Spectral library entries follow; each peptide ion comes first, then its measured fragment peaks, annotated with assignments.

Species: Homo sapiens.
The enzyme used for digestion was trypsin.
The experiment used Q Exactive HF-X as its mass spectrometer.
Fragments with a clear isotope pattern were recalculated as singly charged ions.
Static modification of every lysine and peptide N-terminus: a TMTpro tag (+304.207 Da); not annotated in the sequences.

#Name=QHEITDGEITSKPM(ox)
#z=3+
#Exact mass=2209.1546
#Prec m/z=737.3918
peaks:
> (110.072,15) [H immonium]
> (166.053,16) [y1]
> (173.150,2)
> (175.119,10)
> (187.071,4) [int GE]
> (197.128,2) [int IT-H2O]
> (199.108,13) [y2-CH4SO]
> (215.139,3) [int IT]
> (217.082,3) [int TD]
> (230.170,11)
> (233.180,3)
> (241.082,2)
> (248.194,3)
> (263.106,60) [y2]
> (267.109,2) [int HE]
> (274.103,2) [int TDG]
> (288.203,10)
> (300.450,2)
> (302.098,3) [int DGE]
> (304.230,2)
> (305.214,37) [intact tag]
> (322.241,5)
> (323.224,4)
> (336.176,2)
> (375.150,2)
> (376.288,2)
> (388.288,30)
> (400.698,2)
> (403.146,2) [int TDGE]
> (405.278,21) [a1]
> (432.270,2)
> (433.273,94) [b1]
> (434.257,2)
> (451.321,6)
> (458.211,4)
> (461.304,5)
> (499.297,2)
> (502.332,5) [int SK-H2O]
> (504.277,2)
> (506.717,2)
> (520.342,9) [int SK]
> (530.362,4) [int KP]
> (542.337,16) [a2]
> (548.336,2)
> (570.332,40) [b2]
> (580.247,2)
> (580.305,2)
> (593.394,3)
> (603.379,7) [int TSK-H2O]
> (608.756,2)
> (621.389,8) [int TSK]
> (631.411,3) [y3-CH4SO]
> (638.279,2)
> (649.421,2)
> (652.327,2)
> (670.871,2)
> (671.380,16) [a3]
> (695.409,3) [y3]
> (697.886,5)
> (699.374,100) [b3]
> (716.464,2)
> (718.441,5) [y4-CH4SO]
> (728.863,2)
> (734.474,4) [int ITSK]
> (747.401,2) [y11-H2O(2+)]
> (748.403,3)
> (782.441,3) [y4]
> (784.464,9) [a4]
> (812.459,33) [b4]
> (819.490,8) [y5-CH4SO]
> (883.488,5) [y5]
> (895.496,11) [b5-H2O]
> (896.464,3)
> (902.531,2)
> (907.464,2)
> (908.464,5)
> (913.507,8) [b5]
> (925.474,31)
> (926.477,89)
> (943.484,2)
> (944.487,4)
> (961.039,2)
> (966.028,2) [b12-NH3(2+)]
> (1010.524,6) [b6-H2O]
> (1024.453,2)
> (1028.533,22) [b6]
> (1030.443,10)
> (1067.545,3) [b7-H2O]
> (1085.554,27) [b7]
> (1168.595,2)
> (1186.603,18) [a8]
> (1196.587,5) [b8-H2O]
> (1197.603,6)
> (1202.620,11)
> (1214.600,45) [b8]
> (1221.630,13)
> (1319.694,2)
> (1358.743,28)
> (1376.752,30)
> (1532.786,3)
//
Probability correct: 98%

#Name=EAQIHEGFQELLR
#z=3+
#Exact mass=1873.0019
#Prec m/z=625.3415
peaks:
> (110.072,100) [H immonium]
> (112.087,2) [R-NH3 immonium]
> (115.087,2)
> (116.071,2)
> (120.081,5) [F immonium]
> (156.113,1)
> (158.092,4) [y1-NH3]
> (166.061,2)
> (175.119,23) [y1]
> (197.128,1)
> (199.180,1) [int LL-CO]
> (200.103,3) [int AQ]
> (223.155,3) [int IH-CO]
> (227.175,1) [int LL]
> (230.170,3)
> (234.124,2)
> (239.114,5) [int HE-CO]
> (249.098,4) [int HE-H2O]
> (251.150,3) [int IH]
> (253.150,1)
> (258.109,3) [int QE]
> (267.108,8) [int HE]
> (271.176,4) [y2-NH3]
> (276.134,2) [int FQ]
> (288.203,3) [y2]
> (305.214,3) [intact tag]
> (317.180,2)
> (321.209,3)
> (322.241,1)
> (323.225,2)
> (333.155,3) [int GFQ]
> (354.165,1)
> (371.193,2) [int QEL]
> (380.193,2) [int IHE]
> (384.261,2) [y3-NH3]
> (401.287,8) [y3]
> (405.177,1) [int FQE]
> (406.262,2) [a1]
> (428.253,6)
> (434.257,17) [b1]
> (443.203,1)
> (444.188,2)
> (451.320,3)
> (462.198,3) [int EGFQ]
> (477.301,1) [a2]
> (505.294,23) [b2]
> (522.321,11)
> (530.329,5) [y4]
> (573.231,3)
> (575.284,2)
> (576.387,1)
> (591.242,1)
> (594.821,3)
> (599.257,1)
> (605.359,10) [a3]
> (617.330,2)
> (632.351,1)
> (633.353,71) [b3]
> (641.364,2) [y5-NH3]
> (658.388,5) [y5]
> (658.850,1)
> (718.441,10) [a4]
> (728.300,3)
> (729.413,2) [b4-NH3]
> (746.437,35) [b4]
> (805.456,8) [y6]
> (813.388,1)
> (841.385,2)
> (844.471,1) [y7-H2O]
> (845.450,1) [y7-NH3]
> (862.478,58) [y7]
> (883.495,12) [b5]
> (954.466,1)
> (973.508,10) [y8-H2O]
> (991.520,57) [y8]
> (1001.508,2)
> (1012.537,6) [b6]
> (1069.559,5) [b7]
> (1092.561,5)
> (1093.545,2)
> (1111.557,2) [y9-NH3]
> (1128.579,50) [y9]
> (1138.565,2)
> (1216.630,4) [b8]
> (1241.661,9) [y10]
> (1344.689,3) [b9]
> (1352.701,1) [y11-NH3]
> (1369.729,2) [y11]
> (1440.761,2) [y12]
> (1473.733,5) [b10]
> (1718.890,4)
//
Probability correct: 99%

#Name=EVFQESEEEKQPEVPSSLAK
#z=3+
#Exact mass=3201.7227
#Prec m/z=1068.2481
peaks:
> (110.072,4)
> (112.087,2)
> (120.081,3) [F immonium]
> (121.029,3)
> (136.076,4)
> (138.055,35)
> (154.050,2)
> (166.556,2)
> (167.034,3)
> (167.081,4) [int PS-H2O]
> (168.066,14)
> (173.150,4)
> (175.119,17)
> (185.092,3) [int PS]
> (186.076,7)
> (190.054,2)
> (204.087,16)
> (227.103,6) [int PE]
> (230.170,23)
> (232.177,6)
> (233.180,8)
> (252.808,2)
> (272.172,2)
> (274.092,5)
> (292.101,2)
> (300.447,10)
> (305.214,17) [intact tag]
> (322.139,3)
> (323.224,14)
> (348.257,4)
> (367.198,3)
> (374.236,12)
> (388.289,10)
> (404.283,3)
> (406.263,4) [a1]
> (418.299,3)
> (434.258,23) [b1]
> (451.321,45) [y1]
> (456.245,3) [int PSSLA]
> (505.331,4) [a2]
> (522.358,23) [y2]
> (530.362,3)
> (533.326,12) [b2]
> (538.352,2)
> (552.370,7)
> (561.370,3) [int KQ]
> (596.314,4)
> (612.358,6)
> (621.426,5)
> (635.442,6) [y3]
> (651.436,5)
> (680.393,11) [b3]
> (686.420,2)
> (722.475,7) [y4]
> (749.432,3)
> (774.396,4)
> (808.454,10) [b4]
> (837.496,3)
> (886.532,3)
> (889.549,3)
> (906.559,73) [y6]
> (908.989,4)
> (921.433,3)
> (937.498,12) [b5]
> (970.489,3)
> (978.011,4)
> (1004.499,5)
> (1005.627,8) [y7]
> (1010.487,4)
> (1050.582,4)
> (1051.561,8)
> (1062.907,4)
> (1091.054,2) [b13-NH3(2+)]
> (1118.194,3)
> (1135.600,4)
> (1153.569,7) [b7]
> (1223.708,46)
> (1231.723,37) [y9]
> (1241.716,4)
> (1282.617,7) [b8]
> (1321.682,8)
> (1411.654,8) [b9]
> (1411.771,5)
> (1429.681,3)
> (1523.811,5)
> (1784.994,23)
> (1811.876,3)
> (1817.886,3)
> (1843.958,22) [b10]
> (1882.967,9)
> (1944.020,11) [a11]
> (1972.017,37) [b11]
> (2037.977,12)
> (2040.978,3)
> (2198.114,21) [b13]
> (2228.258,3)
> (2297.177,10) [b14]
> (3041.606,7)
> (3202.745,100) [parent]
> (3279.022,3)
//
Probability correct: 99%